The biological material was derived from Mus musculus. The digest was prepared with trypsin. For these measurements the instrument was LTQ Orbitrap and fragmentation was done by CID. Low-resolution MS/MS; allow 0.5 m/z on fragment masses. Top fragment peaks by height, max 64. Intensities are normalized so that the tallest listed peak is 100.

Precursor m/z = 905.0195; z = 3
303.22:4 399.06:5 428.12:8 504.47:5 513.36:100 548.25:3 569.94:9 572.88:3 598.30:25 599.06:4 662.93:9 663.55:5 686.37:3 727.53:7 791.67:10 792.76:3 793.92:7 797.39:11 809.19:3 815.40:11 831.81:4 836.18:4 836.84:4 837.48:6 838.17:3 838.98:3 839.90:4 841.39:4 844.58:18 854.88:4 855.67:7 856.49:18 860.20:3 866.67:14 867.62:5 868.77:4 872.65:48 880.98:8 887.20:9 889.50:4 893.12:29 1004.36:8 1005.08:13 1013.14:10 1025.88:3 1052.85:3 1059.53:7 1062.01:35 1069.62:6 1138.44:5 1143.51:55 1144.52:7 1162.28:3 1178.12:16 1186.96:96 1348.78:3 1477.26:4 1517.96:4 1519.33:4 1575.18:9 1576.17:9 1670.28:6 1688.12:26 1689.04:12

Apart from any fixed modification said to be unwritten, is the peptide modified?
Yes. Modification list: cyclisation to pyroglutamate on the N-terminus and phosphorylation on S8.

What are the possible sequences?
(-17.03)-QASASYDS(+79.97)EEEEEGLPMSYDEKR
Confidence: secure, 98%
Runners-up: -

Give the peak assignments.
- y2, 303.22
- y6++, 399.06
- b5, 428.12
- y8++, 513.36
- y9++, 569.94
- y10++, 598.30
- y11++, 662.93
- y12++, 727.53
- y13++ or y19+++, 791.67
- y6, 797.39
- y20+++, 815.40
- y14++, 856.49
- p-H3PO4+++, 872.65
- b16++, 893.12
- y16++, 1004.36
- y17-H3PO4++, 1013.14
- y17-H2O++, 1052.85
- y17++, 1062.01
- y9, 1138.44
- y18++, 1143.51
- b11-H3PO4, 1162.28
- y19++, 1186.96
- b14-H3PO4, 1477.26
- b14, 1575.18
- b14 iso1, 1576.17